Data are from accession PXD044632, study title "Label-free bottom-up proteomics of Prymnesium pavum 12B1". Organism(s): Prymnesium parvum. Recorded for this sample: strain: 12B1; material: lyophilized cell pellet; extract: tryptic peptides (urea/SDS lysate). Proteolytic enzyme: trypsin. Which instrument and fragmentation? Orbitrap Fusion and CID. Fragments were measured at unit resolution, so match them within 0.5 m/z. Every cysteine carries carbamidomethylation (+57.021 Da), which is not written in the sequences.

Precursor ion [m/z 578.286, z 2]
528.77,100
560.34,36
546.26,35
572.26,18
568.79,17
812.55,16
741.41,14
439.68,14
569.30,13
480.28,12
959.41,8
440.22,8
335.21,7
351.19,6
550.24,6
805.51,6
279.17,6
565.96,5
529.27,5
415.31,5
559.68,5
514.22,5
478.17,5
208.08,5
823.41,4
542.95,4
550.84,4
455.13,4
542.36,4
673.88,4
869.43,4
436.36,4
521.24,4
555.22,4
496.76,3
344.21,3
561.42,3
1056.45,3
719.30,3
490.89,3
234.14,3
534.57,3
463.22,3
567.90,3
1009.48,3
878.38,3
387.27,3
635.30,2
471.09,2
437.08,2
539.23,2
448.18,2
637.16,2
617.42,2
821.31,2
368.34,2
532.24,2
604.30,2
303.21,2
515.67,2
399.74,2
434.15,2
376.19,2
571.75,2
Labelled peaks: y2 at 234.14; y3 at 335.21; y4 at 434.15; y5 at 521.24; y7 at 741.41; y8 at 812.55; y9 at 959.41; y9^2+ at 480.28; y10 at 1056.45; y10^2+ at 528.77; b3 at 344.21; b4 at 415.31; b6 at 635.30; b8 at 821.31; b10 at 1009.48; b5-H2O at 560.34; b6-H2O at 617.42; a4 at 387.27; prec-H2O^2+ at 569.30
What it could be:
* VPM(+15.99)AYGSVTSK (99%)
Formula: C50H82N12O17S | Calculated mass: 1154.5642 Da | Share of listed intensity explained: 50% | Backbone bonds with an ion: 9 of 10 | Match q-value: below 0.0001 | Source protein: Uncharacterized protein (AB1Y20_020148, A0AB34JX50) | Protein positions: 47-57 | Taxon: Prymnesium parvum | Stretches of unproven order: Y5-G6